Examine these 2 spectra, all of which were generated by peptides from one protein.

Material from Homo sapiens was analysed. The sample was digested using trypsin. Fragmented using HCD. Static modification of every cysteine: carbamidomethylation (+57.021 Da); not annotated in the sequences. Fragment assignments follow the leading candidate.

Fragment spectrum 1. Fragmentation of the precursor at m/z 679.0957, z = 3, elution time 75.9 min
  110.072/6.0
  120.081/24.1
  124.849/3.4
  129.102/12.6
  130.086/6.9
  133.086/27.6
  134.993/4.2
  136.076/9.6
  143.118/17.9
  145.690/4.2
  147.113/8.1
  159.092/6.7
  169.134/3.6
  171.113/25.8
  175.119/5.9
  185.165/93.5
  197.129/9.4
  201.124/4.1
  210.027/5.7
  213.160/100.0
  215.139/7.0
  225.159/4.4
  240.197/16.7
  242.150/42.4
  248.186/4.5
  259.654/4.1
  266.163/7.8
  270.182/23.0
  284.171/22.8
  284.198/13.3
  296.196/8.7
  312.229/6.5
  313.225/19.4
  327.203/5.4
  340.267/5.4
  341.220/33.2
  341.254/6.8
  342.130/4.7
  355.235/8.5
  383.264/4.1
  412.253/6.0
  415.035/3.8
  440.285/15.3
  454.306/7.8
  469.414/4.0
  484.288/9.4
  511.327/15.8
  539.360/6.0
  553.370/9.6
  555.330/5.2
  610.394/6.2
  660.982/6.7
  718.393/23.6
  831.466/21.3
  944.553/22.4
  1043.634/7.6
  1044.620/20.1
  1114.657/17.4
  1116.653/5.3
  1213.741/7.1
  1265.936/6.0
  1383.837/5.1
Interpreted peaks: 110.072 [imm H]; 129.102 [y1-H2O]; 130.086 [y1-NH3]; 136.076 [imm Y]; 143.118 [int(VA-CO)]; 147.113 [y1]; 171.113 [int(VA)]; 185.165 [a2]; 201.124 [int(SI)]; 213.160 [b2]; 242.150 [int(VAA)]; 266.163 [y2-H2O]; 270.182 [int(AVV)]; 284.171 [y2]; 284.198 [int(LVA)]; 312.229 [b3]; 327.203 [int(AVVG)]; 341.220 [int(VAAV)]; 355.235 [int(LVAA)]; 383.264 [b4]; 454.306 [b5]; 484.288 [y4]; 553.370 [b6]; 555.330 [y5]; 718.393 [y6]; 831.466 [y7]; 944.553 [y8]; 1043.634 [y9]; 1114.657 [y10]; 1213.741 [y11]; 1383.837 [y13]
Best hit: VLVAAVVGLVAVLLYASIHK
Chance of being right: 99%

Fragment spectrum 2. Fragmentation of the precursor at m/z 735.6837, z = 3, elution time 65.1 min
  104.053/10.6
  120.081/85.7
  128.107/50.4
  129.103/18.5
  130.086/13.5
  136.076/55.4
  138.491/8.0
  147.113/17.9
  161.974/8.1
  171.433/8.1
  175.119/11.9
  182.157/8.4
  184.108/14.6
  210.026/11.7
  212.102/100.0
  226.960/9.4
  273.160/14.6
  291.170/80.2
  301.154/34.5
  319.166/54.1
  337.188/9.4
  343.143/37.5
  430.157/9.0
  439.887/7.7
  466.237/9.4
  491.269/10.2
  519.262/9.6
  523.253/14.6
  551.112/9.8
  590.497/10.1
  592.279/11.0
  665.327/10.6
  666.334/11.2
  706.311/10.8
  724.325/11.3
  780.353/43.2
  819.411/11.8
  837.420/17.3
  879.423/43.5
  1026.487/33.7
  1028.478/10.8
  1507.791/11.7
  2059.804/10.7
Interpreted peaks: 104.053 [imm M]; 120.081 [imm F]; 128.107 [a1]; 129.103 [y1-H2O]; 130.086 [y1-NH3]; 136.076 [imm Y]; 147.113 [y1]; 184.108 [int(PN-CO)]; 212.102 [int(PN)]; 291.170 [a2]; 301.154 [b2-H2O]; 319.166 [b2]; 343.143 [int(PNM)]; 466.237 [b3]; 491.269 [y4]; 523.253 [b4]; 592.279 [b5-H2O]; 665.327 [y6]; 706.311 [b6-H2O]; 724.325 [b6]; 780.353 [y7]; 819.411 [b7-H2O]; 837.420 [b7]; 879.423 [y8]; 1026.487 [y9]
Best hit: (ac)-IYFGSNIPNMFVDSSCALK
Chance of being right: 99%

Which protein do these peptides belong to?
Erlin-1 (ERLIN1, O75477).

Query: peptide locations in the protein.
VLVAAVVGLVAVLLYASIHK (8-27), IYFGSNIPNMFVDSSCALK (297-315).

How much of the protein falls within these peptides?
39 of 348 residues covered (11%).